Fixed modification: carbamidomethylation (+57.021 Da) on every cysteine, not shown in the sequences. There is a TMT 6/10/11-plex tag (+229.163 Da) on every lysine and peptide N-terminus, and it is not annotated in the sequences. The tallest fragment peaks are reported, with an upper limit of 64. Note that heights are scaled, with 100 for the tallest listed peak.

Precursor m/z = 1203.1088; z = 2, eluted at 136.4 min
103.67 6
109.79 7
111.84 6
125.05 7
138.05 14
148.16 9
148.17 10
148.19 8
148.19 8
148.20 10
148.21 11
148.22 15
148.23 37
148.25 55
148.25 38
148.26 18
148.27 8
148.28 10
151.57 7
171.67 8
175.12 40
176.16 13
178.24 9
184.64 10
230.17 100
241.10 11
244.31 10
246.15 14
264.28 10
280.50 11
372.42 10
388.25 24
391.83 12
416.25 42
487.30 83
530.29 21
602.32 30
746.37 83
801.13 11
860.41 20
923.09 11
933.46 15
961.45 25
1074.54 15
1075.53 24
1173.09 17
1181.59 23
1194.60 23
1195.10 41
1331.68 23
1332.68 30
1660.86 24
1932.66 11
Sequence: WNTDNTLGTEITVEDQLAR (0.99)
Mods: only the fixed ones
Theoretical neutral mass: 2404.2073 Da
Precursor error: -1.8 ppm
Intensity explained: 55%
Protein: Non-selective voltage-gated ion channel VDAC1 (VDAC2, A0ABI8A0Q6)
Location: 151-169
Organism: Felis catus
Residues whose order the peaks leave open: T3-D4, G8-E14, Q16-L17
Ion assignments: 175.12 y1+; 246.15 y2+; 487.30 y4+; 602.32 y5+; 1331.68 y12+; 416.25 b1+; 530.29 b2+; 746.37 b4+; 860.41 b5+; 961.45 b6+; 1074.54 b7+; 388.25 a1+; 933.46 a6+; 1194.60 p-NH3++; 230.17 intact tag; 1195.10 p-NH3++ M+1; 1332.68 y12+ M+1

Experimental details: The sample originates from Felis catus. Experimental condition: material: kidney cortex. Enzyme: trypsin. Tandem mass spectra were obtained on Orbitrap Fusion Lumos.